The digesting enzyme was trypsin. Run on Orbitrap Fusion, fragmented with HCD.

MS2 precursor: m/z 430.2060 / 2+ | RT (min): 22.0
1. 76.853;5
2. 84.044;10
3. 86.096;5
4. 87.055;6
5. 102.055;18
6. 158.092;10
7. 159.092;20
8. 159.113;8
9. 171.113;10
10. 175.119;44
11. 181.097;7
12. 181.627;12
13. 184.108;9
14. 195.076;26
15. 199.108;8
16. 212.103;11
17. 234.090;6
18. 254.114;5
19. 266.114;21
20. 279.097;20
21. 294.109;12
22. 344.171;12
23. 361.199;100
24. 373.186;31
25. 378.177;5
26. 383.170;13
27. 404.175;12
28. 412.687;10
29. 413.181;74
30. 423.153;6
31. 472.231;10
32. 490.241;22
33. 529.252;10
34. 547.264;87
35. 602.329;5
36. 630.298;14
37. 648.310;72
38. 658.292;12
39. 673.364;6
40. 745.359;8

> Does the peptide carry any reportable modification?
None to report.

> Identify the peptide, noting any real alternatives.
- NPTGEWR | secure

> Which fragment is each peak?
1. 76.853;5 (unknown)
2. 84.044;10 (immonium E-H2O)
3. 86.096;5 (unknown)
4. 87.055;6 (a1)
5. 102.055;18 (immonium E)
6. 158.092;10 (y1-NH3)
7. 159.092;20 (immonium W)
8. 159.113;8 (unknown)
9. 171.113;10 (int(PT-CO))
10. 175.119;44 (y1)
11. 181.097;7 (int(PT-H2O))
12. 181.627;12 (unknown)
13. 184.108;9 (a2)
14. 195.076;26 (b2-NH3)
15. 199.108;8 (int(PT))
16. 212.103;11 (b2)
17. 234.090;6 (unknown)
18. 254.114;5 (unknown)
19. 266.114;21 (unknown)
20. 279.097;20 (unknown)
21. 294.109;12 (unknown)
22. 344.171;12 (y2-NH3)
23. 361.199;100 (y2)
24. 373.186;31 (y6^2)
25. 378.177;5 (unknown)
26. 383.170;13 (unknown)
27. 404.175;12 (unknown)
28. 412.687;10 (unknown)
29. 413.181;74 (unknown)
30. 423.153;6 (unknown)
31. 472.231;10 (y3-H2O)
32. 490.241;22 (y3)
33. 529.252;10 (y4-H2O)
34. 547.264;87 (y4)
35. 602.329;5 (unknown)
36. 630.298;14 (y5-H2O)
37. 648.310;72 (y5)
38. 658.292;12 (unknown)
39. 673.364;6 (unknown)
40. 745.359;8 (y6)

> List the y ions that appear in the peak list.
y1, y2, y3, y4, y5 and y6.

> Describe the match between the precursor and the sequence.
The calculated m/z is 430.2065, so the error is -1.1 ppm.